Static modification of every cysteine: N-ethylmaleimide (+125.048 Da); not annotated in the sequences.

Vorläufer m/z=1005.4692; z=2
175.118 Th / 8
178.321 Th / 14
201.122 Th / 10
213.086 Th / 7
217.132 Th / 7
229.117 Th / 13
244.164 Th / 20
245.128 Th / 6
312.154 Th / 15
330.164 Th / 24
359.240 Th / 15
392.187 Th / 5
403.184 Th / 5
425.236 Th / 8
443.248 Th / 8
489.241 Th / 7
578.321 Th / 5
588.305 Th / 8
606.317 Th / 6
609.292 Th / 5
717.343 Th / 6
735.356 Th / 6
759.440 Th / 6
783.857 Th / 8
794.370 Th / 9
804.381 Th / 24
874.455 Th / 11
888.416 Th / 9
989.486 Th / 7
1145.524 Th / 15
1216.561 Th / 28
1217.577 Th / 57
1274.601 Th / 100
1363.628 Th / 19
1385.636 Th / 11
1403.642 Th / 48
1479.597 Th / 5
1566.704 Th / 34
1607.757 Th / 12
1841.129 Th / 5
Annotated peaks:
mz,ion
244.164,y2 +PK
888.416,y8
1145.524,y10 +EQ
1216.561,y11 +A
1363.628,y12 +F
1607.757,y14 +PF
804.381,y14^2
201.122,b2 +LS
403.184,b4 +SD
794.370,b7 +PFF
Possible identities:
#1 LSSDPFFAEQSEDEALPK: highly likely
Mass error: -1.4 ppm
Order taken from the database: L1-S2, S3-D4, P5-F6, E9-Q10, S11-L16, P17-K18
Likely interfering peptide: VETLYEGPMDDESAIAIR, 2+, precursor 1004.98. Ions: y1 175.118, b2 229.117, b3 330.164, y3 359.240, b4 443.248, b6 735.356, y8 874.455, y9 989.486, y11 1217.577, y12 1274.601, y13 1403.642, y14 1566.704

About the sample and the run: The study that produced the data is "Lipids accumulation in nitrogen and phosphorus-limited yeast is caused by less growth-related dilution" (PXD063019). Species listed for the study: Yarrowia lipolytica and Rhodotorula toruloides. Sample details: strain: IFO0880; material: cells; method: label-free data-dependent acquisition, Orbitrap Fusion Lumos. Protein cleavage by trypsin. The peptide ions were fragmented by HCD.